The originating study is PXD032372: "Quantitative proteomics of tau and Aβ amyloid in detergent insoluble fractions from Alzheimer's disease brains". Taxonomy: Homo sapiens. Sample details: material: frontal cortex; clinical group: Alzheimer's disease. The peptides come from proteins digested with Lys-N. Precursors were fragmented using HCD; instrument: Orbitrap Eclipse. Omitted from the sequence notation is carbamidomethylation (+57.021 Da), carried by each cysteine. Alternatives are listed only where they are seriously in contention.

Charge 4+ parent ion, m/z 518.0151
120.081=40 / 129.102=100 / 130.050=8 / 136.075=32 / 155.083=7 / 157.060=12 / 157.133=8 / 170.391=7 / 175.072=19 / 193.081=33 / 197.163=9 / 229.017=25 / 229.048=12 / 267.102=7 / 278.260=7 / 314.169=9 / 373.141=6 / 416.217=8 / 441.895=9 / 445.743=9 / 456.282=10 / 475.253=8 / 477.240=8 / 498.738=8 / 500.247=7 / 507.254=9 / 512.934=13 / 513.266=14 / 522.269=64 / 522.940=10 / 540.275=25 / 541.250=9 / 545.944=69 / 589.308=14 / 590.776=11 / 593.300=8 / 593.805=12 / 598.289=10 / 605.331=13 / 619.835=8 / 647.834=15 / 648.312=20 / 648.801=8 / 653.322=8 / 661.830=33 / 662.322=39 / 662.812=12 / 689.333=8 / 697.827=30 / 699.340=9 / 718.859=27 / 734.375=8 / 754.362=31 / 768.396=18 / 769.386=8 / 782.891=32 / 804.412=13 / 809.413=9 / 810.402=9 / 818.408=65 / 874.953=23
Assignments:
imm(Y)	136.08
y2-H2O	175.07
y2	193.08
int. LEA	314.17
y4-H2O	416.22
b4	456.28
b13+++	522.27
b14+++	545.94
y10++	589.31
b10++	593.30
b11-NH3++	653.32
b11++	661.83
b6	734.38
b13++	782.89
b14-H2O++	809.41
b14++	818.41
b15++	874.95
Proposed sequence: KLVDYDSARHHLEALQSS (0.99)
Molecular formula: C89H141N27O30; Precursor error: -1.2 ppm; Matched intensity: 40%; Bonds covered: 9 of 17; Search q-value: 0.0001; From protein: Amphiphysin (AMPH, P49418); Location: 141-158